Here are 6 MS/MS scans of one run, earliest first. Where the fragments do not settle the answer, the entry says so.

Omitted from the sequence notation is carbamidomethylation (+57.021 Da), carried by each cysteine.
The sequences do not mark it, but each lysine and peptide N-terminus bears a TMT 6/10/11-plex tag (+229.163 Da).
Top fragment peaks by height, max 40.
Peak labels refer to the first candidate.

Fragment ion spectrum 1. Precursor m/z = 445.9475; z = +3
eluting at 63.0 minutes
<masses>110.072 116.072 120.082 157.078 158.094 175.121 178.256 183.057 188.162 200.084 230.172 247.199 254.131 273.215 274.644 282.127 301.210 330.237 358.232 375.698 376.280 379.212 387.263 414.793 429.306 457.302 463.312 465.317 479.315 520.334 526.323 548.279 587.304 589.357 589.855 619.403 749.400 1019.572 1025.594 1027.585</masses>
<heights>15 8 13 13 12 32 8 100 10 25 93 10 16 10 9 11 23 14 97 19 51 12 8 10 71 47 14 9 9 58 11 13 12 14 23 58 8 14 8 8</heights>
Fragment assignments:
ion	m/z
imm. F	120.082
y1-NH3	158.094
y1	175.121
intact tag	230.172
y3	379.212
b3++	414.793
b4++	479.315
y6	749.400
Best candidate: KLQEFGR (favoured)

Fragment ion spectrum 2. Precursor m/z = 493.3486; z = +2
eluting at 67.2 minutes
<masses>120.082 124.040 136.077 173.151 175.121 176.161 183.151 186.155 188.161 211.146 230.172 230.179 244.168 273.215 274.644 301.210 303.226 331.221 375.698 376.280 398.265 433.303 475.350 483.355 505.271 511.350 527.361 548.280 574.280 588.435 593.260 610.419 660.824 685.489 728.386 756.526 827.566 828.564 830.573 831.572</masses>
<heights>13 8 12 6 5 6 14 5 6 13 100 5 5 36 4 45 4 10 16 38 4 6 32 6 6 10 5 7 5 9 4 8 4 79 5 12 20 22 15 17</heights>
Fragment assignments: none
Best candidate: no peptide assigned

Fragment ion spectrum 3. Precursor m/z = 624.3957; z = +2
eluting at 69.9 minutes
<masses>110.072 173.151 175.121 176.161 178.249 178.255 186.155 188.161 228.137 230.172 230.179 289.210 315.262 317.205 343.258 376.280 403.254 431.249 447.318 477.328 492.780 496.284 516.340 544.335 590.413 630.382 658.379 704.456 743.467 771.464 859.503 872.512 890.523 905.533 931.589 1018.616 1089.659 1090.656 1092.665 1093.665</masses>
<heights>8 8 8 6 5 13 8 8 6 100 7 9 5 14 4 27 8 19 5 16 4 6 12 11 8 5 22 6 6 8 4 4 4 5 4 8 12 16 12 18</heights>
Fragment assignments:
ion	m/z
intact tag	230.172
a1	289.210
b1	317.205
y1	376.280
a2	403.254
b2	431.249
y2	477.328
a3	516.340
b3	544.335
y3	590.413
a4	630.382
b4	658.379
y4	704.456
a5	743.467
b5	771.464
b6	872.512
y6	931.589
Best candidate: SNLNLTK (probable)
Calculated monoisotopic mass: 1246.7651 Da | Error: +9.4 ppm | Share of listed intensity explained: 61% | Backbone bonds with an ion: 6 of 6 | Residues the ladder does not order: none

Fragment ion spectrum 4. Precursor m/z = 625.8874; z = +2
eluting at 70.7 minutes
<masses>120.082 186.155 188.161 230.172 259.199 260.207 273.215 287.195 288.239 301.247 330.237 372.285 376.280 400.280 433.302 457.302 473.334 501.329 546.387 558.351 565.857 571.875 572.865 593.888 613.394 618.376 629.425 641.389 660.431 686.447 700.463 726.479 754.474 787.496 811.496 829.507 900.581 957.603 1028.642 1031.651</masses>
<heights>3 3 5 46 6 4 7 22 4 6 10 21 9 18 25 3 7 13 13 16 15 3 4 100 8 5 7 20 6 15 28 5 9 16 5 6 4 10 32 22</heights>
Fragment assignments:
ion	m/z
intact tag	230.172
a1	259.199
b1	287.195
a2	372.285
y1	376.280
b2	400.280
y2	433.302
a3	473.334
b3	501.329
y3	546.387
b4	558.351
precursor-CH4SO++	593.888
y4-CH4SO	629.425
b5-CH4SO	641.389
y5-CH4SO	686.447
b6-CH4SO	754.474
y6-CH4SO	787.496
b7-CH4SO	811.496
y7-CH4SO	900.581
Best candidate: GLTGM[+15.9949]IGK (probable)
Calculated monoisotopic mass: 1249.7470 Da | Error: +10.6 ppm | Share of listed intensity explained: 66% | Backbone bonds with an ion: 7 of 7 | Residues the ladder does not order: none

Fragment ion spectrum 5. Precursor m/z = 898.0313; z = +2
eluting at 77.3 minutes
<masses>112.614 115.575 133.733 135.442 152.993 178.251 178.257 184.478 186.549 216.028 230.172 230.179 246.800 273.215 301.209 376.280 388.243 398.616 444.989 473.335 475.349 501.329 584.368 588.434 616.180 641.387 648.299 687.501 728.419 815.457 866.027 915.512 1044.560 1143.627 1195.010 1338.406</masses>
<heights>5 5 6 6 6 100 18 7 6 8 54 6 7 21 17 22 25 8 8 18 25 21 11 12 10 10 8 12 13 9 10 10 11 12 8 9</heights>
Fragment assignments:
ion	m/z
intact tag	230.172
a1	273.215
b1	301.209
y1	376.280
b2	388.243
a3	473.335
y2	475.349
b3	501.329
b4-CH4SO	584.368
y3	588.434
b5-CH4SO	641.387
y4	687.501
b6-CH4SO	728.419
b7-CH4SO	815.457
precursor-CH4SO++	866.027
b9-CH4SO	1044.560
b10-CH4SO	1143.627
Best candidate: ASLM[+15.9949]GSSQTVIVK (probable)
Calculated monoisotopic mass: 1794.0327 Da | Error: +8.6 ppm | Share of listed intensity explained: 56% | Backbone bonds with an ion: 7 of 12 | Residues the ladder does not order: M4-T9

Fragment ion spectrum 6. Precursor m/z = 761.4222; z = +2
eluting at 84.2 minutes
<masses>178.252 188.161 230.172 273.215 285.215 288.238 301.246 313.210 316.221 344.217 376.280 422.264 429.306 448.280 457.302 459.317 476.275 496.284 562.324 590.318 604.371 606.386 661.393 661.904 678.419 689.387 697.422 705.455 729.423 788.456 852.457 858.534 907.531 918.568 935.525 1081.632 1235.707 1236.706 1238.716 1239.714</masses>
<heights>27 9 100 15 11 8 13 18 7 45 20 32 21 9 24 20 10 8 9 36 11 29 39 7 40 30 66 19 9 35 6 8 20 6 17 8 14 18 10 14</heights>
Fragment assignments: none
Best candidate: unidentified

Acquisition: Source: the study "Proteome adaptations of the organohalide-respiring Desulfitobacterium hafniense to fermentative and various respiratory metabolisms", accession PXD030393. Biological source: Desulfitobacterium hafniense DCB-2. Experimental condition: strain: DCB-2; material: cells; extract: OFF-Gel peptide fraction; fraction: 12. The digesting enzyme was trypsin. The measurements used Orbitrap Fusion Lumos as the mass spectrometer and HCD for fragmentation.